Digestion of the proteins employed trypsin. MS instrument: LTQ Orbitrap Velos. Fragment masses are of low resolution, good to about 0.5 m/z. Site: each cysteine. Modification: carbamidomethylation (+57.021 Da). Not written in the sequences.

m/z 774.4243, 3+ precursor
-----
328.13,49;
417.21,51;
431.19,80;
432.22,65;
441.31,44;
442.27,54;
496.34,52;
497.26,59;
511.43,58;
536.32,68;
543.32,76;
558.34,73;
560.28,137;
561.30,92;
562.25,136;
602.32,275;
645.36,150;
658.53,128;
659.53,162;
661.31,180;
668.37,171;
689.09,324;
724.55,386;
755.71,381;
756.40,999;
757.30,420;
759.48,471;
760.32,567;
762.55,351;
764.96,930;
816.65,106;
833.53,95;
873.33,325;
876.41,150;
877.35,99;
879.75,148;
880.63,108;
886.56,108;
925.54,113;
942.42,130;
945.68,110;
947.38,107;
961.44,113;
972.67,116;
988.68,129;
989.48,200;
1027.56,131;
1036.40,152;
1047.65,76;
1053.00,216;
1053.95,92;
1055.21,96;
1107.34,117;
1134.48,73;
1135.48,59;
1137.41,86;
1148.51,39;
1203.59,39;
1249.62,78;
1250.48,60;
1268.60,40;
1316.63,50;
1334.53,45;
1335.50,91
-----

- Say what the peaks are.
  431.19 is y_3 +YSR[Label:13C(6)]; 560.28 is y_4 +E; 689.09 is y_5 +E; 760.32 is y_6 +A; 873.33 is y_7 +I; 1036.40 is y_8 +Y; 1137.41 is y_9 +T; 668.37 is b_6; 724.55 is b_13(2+); 1027.56 is b_18(2+); 1268.60 is b_12-NH3

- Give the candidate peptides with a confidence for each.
  IIK[Label:2H(4)]PVLTQESATYIAEEYSR[Label:13C(6)]
Match confidence: 99%

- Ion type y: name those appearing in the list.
  y3, y4, y5, y6, y7, y8 and y9.

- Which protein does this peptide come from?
  DNA replication licensing factor MCM3 (MCM3, P25205), residues 577 to 596.